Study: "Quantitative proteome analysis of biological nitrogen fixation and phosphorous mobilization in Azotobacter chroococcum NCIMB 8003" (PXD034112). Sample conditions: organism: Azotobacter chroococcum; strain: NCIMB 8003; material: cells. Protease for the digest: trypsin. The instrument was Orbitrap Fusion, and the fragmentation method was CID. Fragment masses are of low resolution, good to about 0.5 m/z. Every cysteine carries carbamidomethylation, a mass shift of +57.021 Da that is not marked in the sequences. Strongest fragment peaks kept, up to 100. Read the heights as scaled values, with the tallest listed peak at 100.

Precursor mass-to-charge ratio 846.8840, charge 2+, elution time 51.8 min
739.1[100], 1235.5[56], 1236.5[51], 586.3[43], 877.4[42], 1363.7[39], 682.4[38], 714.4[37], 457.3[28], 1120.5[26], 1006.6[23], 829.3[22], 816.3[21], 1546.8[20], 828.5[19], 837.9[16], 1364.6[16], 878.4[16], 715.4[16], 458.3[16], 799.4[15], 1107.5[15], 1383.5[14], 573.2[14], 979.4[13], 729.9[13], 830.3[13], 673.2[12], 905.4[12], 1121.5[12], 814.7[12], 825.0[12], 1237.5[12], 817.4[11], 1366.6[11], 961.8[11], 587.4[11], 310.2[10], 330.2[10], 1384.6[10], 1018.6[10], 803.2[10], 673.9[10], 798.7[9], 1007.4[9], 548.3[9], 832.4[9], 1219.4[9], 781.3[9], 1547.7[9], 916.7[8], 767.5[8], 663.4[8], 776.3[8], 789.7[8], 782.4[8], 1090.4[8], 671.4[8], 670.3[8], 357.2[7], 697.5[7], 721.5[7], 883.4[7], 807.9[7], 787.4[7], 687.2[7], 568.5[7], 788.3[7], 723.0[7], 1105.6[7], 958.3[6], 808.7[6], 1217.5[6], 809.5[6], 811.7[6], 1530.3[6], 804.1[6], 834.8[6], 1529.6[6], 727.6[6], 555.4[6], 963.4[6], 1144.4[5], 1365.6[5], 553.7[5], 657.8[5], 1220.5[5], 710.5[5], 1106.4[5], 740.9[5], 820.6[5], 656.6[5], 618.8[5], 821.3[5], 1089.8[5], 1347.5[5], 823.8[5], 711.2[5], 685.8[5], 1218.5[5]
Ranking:
1. SEIQDNEYQEFYK: very strong, 99%
PTMs: none | Monoisotopic mass: 1691.7315 Da | Precursor error: +13.0 ppm | Neutral mass: 1691.753 Da | Order not shown by the fragments: S1-E2
Annotation: 310.2 is y2, 457.3 is y3, 586.3 is y4, 714.4 is y5, 877.4 is y6, 1006.6 is y7, 1120.5 is y8, 1235.5 is y9, 1363.7 is y10, 682.4 is y10^2, 739.1 is y11^2, 330.2 is b3, 573.2 is b5, 687.2 is b6, 816.3 is b7, 979.4 is b8, 1107.5 is b9, 1383.5 is b11, 1546.8 is b12, 1217.5 is y9-18, 670.3 is b6-17, 799.4 is b7-17, 1090.4 is b9-17, 1219.4 is b10-17, 1366.6 is b11-17, 1529.6 is b12-17, 837.9 is p-18^2, 587.4 is y4+i, 715.4 is y5+i, 817.4 is b7+i, 878.4 is y6+i, 1007.4 is y7+i, 1121.5 is y8+i, 1220.5 is b10-17+i, 1364.6 is y10+i, 1384.6 is b11+i, 1547.7 is b12+i